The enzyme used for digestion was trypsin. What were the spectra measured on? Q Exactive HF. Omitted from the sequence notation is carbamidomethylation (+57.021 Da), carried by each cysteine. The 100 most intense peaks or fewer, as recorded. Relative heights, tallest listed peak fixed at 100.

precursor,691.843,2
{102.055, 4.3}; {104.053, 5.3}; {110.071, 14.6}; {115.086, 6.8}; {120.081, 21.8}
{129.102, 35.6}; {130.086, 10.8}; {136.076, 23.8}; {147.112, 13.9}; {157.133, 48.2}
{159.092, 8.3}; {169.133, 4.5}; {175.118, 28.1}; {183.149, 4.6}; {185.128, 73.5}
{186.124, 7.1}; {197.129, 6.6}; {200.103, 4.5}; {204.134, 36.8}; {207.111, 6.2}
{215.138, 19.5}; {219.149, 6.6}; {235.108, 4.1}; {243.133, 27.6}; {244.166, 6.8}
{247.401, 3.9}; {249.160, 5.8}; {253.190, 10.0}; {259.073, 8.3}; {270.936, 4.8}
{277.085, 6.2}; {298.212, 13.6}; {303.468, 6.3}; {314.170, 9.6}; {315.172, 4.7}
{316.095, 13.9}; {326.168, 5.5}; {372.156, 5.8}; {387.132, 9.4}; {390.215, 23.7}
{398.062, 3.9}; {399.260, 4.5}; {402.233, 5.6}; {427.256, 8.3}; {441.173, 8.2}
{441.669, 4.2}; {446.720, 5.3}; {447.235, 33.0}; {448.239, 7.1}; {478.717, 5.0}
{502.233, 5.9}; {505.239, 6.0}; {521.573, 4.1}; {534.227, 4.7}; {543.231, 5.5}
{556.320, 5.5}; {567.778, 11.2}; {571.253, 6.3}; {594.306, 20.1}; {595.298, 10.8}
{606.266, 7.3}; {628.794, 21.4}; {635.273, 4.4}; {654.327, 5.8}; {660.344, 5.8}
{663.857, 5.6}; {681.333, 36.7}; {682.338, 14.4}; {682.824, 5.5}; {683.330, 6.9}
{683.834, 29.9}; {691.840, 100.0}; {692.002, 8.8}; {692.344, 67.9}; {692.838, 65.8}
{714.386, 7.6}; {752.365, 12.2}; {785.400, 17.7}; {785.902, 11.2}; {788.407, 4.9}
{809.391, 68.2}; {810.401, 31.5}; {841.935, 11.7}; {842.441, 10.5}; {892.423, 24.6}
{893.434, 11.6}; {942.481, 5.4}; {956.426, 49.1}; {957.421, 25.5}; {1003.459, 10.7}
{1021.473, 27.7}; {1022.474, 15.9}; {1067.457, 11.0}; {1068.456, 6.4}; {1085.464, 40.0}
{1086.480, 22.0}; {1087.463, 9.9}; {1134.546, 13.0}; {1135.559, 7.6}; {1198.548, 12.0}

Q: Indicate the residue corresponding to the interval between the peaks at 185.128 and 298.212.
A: Here the gap is 113.084, a match for leucine or isoleucine (L/I) with its residue mass of 113.084.

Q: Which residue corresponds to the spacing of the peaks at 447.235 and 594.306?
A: The spacing of 147.071 matches phenylalanine (F), whose residue mass is 147.068.

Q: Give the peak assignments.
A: y1 (147.11), y2 (204.13), y3 (390.22), y4 (447.24), y5 (594.31), y6 (681.33), y7 (752.37), y8 (809.39), y9 (956.43), y9 2+ (478.72), y10 (1085.46), y11 (1198.55), b2 (185.13), b3 (298.21), b4 (427.26), y1-H2O (129.10), y1-NH3 (130.09), y2-H2O (186.12), y9-CH4SO (892.42), y9-CH4SO 2+ (446.72), y10-CH4SO (1021.47), y10-H2O (1067.46), y10-H2O 2+ (534.23), a2 (157.13), a4 (399.26), parent-NH3 2+ (683.33), parent 2+ (691.84), SF-CO internal (207.11), IE-CO internal (215.14), SF internal (235.11), IE internal (243.13), EM[Oxidation]-H2O internal (259.07), EM[Oxidation] internal (277.09), AIE internal (314.17), Imm-E (102.06), Imm-M (104.05), Imm-F (120.08), Imm-W (159.09), AIE internal M+1 (315.17), y4 M+1 (448.24), y6 M+1 (682.34), parent 2+ M+1 (692.34), y8 M+1 (810.40), y9-CH4SO M+1 (893.43), y10-CH4SO M+1 (1022.47), y10-H2O M+1 (1068.46)

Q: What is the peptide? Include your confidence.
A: LAIEM[Oxidation]GASFGWGK (0.99)

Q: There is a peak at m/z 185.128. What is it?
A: mz=185.128; ion=b2; description=the first 2 residues (LA), charge 1+